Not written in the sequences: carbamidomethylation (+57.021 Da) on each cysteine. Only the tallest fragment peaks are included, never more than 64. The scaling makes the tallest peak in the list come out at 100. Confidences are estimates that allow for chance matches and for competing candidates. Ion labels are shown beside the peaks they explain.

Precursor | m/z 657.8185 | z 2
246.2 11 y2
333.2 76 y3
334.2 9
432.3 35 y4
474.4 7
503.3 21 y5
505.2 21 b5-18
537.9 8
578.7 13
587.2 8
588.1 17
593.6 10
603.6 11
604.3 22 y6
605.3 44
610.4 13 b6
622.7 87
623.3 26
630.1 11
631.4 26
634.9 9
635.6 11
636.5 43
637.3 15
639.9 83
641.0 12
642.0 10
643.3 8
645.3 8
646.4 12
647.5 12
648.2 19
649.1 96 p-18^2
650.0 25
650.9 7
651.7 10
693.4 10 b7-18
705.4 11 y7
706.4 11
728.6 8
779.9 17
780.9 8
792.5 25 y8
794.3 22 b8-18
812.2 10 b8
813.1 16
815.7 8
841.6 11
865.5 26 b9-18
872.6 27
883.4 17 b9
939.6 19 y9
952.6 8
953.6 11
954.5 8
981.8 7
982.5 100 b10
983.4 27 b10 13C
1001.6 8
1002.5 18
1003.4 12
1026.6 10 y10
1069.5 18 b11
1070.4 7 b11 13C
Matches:
1. [+43.0058]-SSASFSTTAVSAR | 85%
Calculated monoisotopic mass: 1313.6212 Da | Precursor error: +1.0 ppm | Matched intensity: 45% | Backbone bonds with an ion: 9 of 12 | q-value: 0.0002 | From protein: Syntaxin-binding protein 1 (Stxbp1, O08599) | Position in protein: 506-518 | Taxon: Mus musculus | Stretches of unproven order: S1-A3, A12-R13

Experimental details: Source organism: Mus musculus. Proteins were digested with trypsin. Data were collected with CID fragmentation on Orbitrap Fusion ETD. Fragment tolerance: 0.5 m/z.